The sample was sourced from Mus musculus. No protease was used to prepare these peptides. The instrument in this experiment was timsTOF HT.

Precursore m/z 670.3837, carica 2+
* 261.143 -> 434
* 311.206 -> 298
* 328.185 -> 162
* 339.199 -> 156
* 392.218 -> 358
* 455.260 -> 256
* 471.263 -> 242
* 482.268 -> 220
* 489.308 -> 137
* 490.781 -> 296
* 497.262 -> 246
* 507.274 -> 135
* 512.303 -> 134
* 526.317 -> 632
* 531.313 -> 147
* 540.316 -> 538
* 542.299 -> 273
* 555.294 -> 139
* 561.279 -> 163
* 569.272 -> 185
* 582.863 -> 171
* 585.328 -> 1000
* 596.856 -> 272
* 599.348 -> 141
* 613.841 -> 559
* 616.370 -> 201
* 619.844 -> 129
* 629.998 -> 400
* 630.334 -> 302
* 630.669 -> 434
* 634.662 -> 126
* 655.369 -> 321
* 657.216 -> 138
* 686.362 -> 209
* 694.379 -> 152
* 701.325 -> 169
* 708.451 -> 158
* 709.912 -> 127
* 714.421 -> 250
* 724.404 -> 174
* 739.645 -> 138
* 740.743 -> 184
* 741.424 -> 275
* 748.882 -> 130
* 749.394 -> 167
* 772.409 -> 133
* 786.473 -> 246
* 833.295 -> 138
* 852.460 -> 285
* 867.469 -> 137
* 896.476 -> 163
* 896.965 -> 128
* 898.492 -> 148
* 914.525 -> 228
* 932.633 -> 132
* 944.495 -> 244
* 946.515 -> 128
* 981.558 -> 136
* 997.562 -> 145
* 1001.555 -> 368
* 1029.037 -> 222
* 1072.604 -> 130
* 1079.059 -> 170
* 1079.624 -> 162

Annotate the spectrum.
y2 +LE	261.143
y5 +QKV	616.370
y7 +GL	786.473
y8 +Q	914.525
y9 +S	1001.555
y10 +A	1072.604
y11++ +P	585.328
y12++ +G	613.841
b4	339.199
b8	724.404
b9 +Q	852.460
b10++ +K	490.781
b11 +V	1079.624
b11++	540.316
b12++ +L	596.856
y5-NH3	599.348
b10-NH3++	482.268
b11-H2O++	531.313
a4	311.206

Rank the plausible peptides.
IGPASQGLQKVLE (confidence 99%)